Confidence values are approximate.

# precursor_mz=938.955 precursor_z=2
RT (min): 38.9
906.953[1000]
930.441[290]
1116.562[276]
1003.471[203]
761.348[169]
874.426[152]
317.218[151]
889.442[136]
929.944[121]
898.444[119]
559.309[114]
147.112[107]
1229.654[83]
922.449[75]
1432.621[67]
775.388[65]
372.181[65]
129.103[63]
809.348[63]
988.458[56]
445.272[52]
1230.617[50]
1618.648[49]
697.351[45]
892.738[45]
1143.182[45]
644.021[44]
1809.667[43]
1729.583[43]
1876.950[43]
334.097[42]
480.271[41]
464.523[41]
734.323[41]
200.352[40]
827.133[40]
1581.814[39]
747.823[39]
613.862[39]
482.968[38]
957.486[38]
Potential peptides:
#1 KGGEM[+15.9949]EILNNTDNQGIK, near certain
Modifications: oxidation on M5
Matched intensity: 74%
Cleavages seen: 11 of 16
Protein: Ras GTPase-activating-like protein IQGAP2 (IQGAP2, Q13576)
Location: 856-872
Taxon: Homo sapiens
Measured neutral mass: 1875.895 Da
Order not shown by the fragments: K1-E4, M5-E6, T11-D12
Ions assigned: 147.112 -> y1, 317.218 -> y3, 372.181 -> b4, 445.272 -> y4, 559.309 -> y5, 761.348 -> b7, 775.388 -> y7, 809.348 -> b15++, 874.426 -> b8, 889.442 -> y8, 906.953 -> p-CH4SO++, 929.944 -> p-H2O++, 930.441 -> p-NH3++, 988.458 -> b9, 1003.471 -> y9, 1116.562 -> y10, 1229.654 -> y11, 1432.621 -> b13

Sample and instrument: Organism of origin: Homo sapiens. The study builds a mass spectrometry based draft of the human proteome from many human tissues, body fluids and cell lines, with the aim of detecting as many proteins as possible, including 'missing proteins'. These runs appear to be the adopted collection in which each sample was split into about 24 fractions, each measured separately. The proteins had been digested by trypsin. Fragmentation was done with HCD.